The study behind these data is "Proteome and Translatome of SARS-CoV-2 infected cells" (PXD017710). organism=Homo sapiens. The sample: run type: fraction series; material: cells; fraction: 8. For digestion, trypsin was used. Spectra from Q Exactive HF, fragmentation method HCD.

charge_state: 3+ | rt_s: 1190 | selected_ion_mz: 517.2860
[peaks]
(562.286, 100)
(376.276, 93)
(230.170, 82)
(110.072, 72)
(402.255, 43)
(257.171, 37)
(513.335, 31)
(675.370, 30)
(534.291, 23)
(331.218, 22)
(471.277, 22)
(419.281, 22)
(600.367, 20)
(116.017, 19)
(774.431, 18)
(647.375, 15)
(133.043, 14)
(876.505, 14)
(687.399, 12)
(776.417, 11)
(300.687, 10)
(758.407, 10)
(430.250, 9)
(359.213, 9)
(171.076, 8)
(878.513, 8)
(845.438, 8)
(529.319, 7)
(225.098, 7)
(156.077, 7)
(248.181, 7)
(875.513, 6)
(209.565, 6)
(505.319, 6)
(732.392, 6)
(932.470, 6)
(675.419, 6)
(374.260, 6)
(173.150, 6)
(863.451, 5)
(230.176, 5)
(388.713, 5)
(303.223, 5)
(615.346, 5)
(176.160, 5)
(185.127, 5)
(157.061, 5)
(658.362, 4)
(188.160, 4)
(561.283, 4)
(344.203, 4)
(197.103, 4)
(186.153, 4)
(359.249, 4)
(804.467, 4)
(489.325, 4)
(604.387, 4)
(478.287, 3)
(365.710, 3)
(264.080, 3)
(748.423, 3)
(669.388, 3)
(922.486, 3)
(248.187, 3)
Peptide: (+229.16)-TAC(+57.02)LTSSSHK(+229.16) (99%)
Modifications: a TMT 6/10/11-plex tag on the N-terminus, carbamidomethylation on C3 and a TMT 6/10/11-plex tag on K10
Matched intensity: 74%
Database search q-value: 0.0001
Protein match: UPF0688 protein C1orf174 (C1orf174, Q8IYL3)
Protein's organism: Homo sapiens
Observed mass: 1548.836 Da
Order not shown by the fragments: none
Marked peaks: imm H 110.07; imm C(cam) 133.04; internal SH-CO 197.10; internal SH 225.10; intact tag 230.17; y2^2 257.17; y3^2 300.69; a1 303.22; b1 331.22; y4^2 344.20; y1-NH3 359.25; a2 374.26; y1 376.28; b2 402.26; y2 513.34; a3 534.29; b3 562.29; y3 600.37; a4 647.38; y4-H2O 669.39; b4 675.37; y4 687.40; a5 748.42; b5-H2O 758.41; y5 774.43; b5 776.42; b6-H2O 845.44; b6 863.45; b7-H2O 932.47